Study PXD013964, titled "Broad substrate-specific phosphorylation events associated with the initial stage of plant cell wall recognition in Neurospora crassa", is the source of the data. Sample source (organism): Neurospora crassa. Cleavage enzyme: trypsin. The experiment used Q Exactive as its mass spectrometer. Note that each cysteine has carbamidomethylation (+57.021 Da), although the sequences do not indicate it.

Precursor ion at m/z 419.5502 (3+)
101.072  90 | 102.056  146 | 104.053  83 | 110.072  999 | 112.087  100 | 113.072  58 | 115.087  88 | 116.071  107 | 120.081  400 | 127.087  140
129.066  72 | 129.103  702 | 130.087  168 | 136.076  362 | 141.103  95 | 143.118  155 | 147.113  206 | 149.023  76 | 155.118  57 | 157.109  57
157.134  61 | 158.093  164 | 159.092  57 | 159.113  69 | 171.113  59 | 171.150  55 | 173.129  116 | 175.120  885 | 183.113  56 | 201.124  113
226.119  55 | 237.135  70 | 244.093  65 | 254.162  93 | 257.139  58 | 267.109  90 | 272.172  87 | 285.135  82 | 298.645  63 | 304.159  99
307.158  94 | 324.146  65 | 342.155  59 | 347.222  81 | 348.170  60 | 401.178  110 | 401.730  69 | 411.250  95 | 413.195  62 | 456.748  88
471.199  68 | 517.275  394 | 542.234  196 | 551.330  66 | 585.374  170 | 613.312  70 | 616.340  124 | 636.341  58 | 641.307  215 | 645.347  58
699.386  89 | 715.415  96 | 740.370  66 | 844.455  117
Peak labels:
  175.12 y1 +R
  304.16 y2 +E
  517.28 y4 +VN
  616.34 y5 +V
  715.42 y6 +V
  844.46 y7 +E
  129.07 b2 +AG
  413.20 b4 +FH
  542.23 b5 +E
  641.31 b6 +V
  740.37 b7 +V
  157.11 y1-H2O
  158.09 y1-NH3
  401.18 y3-NH3
  101.07 a2
  613.31 a6
  244.09 internal-NE
  257.14 internal-FH-CO
  267.11 internal-HE
  285.14 internal-FH
  342.16 internal-GFH
  471.20 internal-GFHE
  102.06 imm(E)
  110.07 imm(H)
  112.09 imm(R-NH3)
  120.08 imm(F)
Proposed peptide: AGFHEVVVNER
Assignment confidence: confident
Elemental formula: C55H85N17O17
Calculated monoisotopic mass: 1255.6309 Da
Share of listed intensity explained: 54%
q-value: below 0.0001